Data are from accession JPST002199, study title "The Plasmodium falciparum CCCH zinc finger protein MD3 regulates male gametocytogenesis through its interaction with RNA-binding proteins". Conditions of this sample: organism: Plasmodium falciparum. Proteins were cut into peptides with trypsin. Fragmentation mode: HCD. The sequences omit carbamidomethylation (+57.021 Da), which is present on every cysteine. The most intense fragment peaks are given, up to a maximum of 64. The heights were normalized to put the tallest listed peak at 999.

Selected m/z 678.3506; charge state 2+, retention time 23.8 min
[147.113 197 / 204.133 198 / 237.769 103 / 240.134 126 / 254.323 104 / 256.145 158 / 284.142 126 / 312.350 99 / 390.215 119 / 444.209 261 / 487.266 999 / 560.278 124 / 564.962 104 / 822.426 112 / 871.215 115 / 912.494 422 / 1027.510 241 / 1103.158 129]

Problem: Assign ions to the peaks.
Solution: y(1) +K (147.113); y(2) +G (204.133); y(3) +W (390.215); y(4) +P (487.266); y(8) (912.494); y(9) +D (1027.510); b(4) (444.209)

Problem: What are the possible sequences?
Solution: AEKDPSQIPWGK
Reliability: almost certain, 99%

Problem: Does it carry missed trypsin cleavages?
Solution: 1 in total, after K3.

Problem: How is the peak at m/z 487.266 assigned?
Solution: The signal at m/z 487.266 corresponds to y(4), namely the last 4 residues (PWGK), charge 1+.

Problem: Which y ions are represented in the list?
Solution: y1, y2, y3, y4, y8 and y9.